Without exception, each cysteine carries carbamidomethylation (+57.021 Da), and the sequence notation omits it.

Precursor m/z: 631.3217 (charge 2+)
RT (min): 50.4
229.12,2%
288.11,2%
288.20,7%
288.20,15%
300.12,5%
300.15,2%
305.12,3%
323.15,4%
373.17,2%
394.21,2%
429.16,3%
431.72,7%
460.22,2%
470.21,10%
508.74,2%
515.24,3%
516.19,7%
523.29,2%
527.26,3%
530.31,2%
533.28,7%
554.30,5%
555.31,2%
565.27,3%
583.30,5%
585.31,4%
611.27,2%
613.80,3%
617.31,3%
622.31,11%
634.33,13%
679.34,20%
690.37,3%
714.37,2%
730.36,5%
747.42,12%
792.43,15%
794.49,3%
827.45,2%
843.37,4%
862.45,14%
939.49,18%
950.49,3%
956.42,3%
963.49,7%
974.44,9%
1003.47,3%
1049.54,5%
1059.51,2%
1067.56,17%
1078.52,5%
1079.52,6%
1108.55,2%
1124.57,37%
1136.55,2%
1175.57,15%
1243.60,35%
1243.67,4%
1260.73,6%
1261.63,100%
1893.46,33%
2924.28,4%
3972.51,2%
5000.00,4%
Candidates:
* HGQFIFEDLR	99%
Precursor error: +3.0 ppm; Share of listed intensity explained: 48%; Bond coverage: 7 of 9; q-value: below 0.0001; Observed mass: 1260.629 Da; Order taken from the database: E7-D8, L9-R10
Ions assigned: 288.20 y2; 679.34 y5; 792.43 y6; 939.49 y7; 1067.56 y8; 1124.57 y9; 323.15 b3; 470.21 b4; 583.30 b5; 730.36 b6; 974.44 b8; 1049.54 y8-H2O; 956.42 b8-H2O; 1261.63 p

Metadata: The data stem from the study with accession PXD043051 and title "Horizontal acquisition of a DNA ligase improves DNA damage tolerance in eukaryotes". Material from Adineta vaga was analysed. Sample conditions: material: whole animal soluble protein extract. Protease used: trypsin. The peptides were measured on timsTOF Pro.